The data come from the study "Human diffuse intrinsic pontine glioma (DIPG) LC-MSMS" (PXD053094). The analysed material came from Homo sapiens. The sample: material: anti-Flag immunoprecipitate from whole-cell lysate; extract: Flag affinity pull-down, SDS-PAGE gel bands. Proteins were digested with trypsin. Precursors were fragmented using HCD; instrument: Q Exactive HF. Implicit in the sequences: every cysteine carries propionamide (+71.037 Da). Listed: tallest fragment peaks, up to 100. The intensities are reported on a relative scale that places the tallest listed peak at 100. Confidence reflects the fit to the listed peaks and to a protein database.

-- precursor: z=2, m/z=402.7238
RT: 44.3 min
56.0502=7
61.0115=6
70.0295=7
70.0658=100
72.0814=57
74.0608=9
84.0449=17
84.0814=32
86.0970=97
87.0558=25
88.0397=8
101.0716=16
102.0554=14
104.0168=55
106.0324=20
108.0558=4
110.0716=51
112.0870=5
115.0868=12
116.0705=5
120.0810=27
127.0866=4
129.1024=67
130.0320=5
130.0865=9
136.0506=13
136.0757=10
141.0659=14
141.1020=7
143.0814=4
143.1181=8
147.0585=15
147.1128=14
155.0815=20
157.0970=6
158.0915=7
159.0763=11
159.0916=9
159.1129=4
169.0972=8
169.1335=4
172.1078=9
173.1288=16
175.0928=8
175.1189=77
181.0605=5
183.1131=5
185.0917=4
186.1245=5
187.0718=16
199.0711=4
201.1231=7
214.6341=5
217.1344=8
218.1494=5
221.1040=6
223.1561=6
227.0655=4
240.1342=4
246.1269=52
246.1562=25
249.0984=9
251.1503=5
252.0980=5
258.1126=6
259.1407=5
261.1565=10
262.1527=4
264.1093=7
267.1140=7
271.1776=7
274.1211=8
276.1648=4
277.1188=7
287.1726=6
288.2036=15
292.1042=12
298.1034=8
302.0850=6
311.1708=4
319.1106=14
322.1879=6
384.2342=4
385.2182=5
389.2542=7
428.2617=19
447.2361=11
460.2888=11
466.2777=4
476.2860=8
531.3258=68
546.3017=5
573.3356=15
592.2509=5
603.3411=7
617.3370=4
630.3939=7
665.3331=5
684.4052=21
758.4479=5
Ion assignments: [(175.12, "y1"), (276.16, "y2"), (389.25, "y3"), (460.29, "y4"), (531.33, "y5"), (630.39, "y6"), (274.12, "b2"), (158.09, "y1-NH3"), (259.14, "y2-NH3"), (147.06, "a1"), (246.13, "a2"), (72.08, "immonium V"), (74.06, "immonium T"), (86.10, "immonium L/I"), (112.09, "immonium R-NH3")]
Interpretation: CVAALTR [0.99]
Bond coverage: 6 of 6; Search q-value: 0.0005; Source protein: Cullin-associated NEDD8-dissociated protein 1 (CAND1, Q86VP6); Protein's organism: Homo sapiens